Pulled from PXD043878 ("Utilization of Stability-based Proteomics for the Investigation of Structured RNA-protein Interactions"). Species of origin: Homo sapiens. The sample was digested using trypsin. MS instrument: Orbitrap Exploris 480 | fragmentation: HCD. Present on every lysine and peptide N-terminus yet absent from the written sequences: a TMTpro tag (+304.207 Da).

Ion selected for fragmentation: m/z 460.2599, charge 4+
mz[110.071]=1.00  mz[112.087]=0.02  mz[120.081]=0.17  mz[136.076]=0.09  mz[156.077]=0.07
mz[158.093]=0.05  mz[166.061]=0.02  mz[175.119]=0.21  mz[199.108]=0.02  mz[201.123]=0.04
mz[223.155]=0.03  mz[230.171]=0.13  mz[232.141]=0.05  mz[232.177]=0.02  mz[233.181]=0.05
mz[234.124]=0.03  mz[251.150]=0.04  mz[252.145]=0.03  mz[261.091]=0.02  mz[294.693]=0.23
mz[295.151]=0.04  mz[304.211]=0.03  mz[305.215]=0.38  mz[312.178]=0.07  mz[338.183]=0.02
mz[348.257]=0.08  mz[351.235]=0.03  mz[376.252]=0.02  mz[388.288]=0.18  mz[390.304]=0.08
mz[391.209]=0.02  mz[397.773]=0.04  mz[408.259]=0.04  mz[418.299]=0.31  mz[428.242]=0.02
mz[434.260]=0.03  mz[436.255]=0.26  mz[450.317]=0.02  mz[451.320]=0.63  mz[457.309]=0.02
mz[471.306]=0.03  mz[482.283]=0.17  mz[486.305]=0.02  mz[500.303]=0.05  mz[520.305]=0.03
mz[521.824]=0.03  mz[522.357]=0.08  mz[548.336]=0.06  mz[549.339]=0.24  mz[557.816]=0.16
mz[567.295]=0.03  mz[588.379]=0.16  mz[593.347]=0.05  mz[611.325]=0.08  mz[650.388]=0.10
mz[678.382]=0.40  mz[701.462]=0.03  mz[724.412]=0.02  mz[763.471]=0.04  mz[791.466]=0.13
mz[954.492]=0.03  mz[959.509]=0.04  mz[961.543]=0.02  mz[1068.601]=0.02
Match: MMKDLEGLHR
Conf.: 99%
Alternative assignments: none
Formula: C67[13C]14H138N18[15N]4O21S2
Backbone bonds with an ion: 8 of 9
Protein: Stromal interaction molecule 1 (STIM1, Q13586)
Position in protein: 244-253
Taxon: Homo sapiens
Neutral mass: 1837.010 Da
Peak assignments: 110.071 = imm H; 112.087 = imm R-NH3; 158.093 = y1-NH3; 175.119 = y1; 295.151 = y2-NH3; 305.215 = cleaved tag; 312.178 = y2; 408.259 = a1; 436.255 = b1; 482.283 = y4; 500.303 = b3++; 557.816 = b4++; 567.295 = b2; 611.325 = y5; 724.412 = y6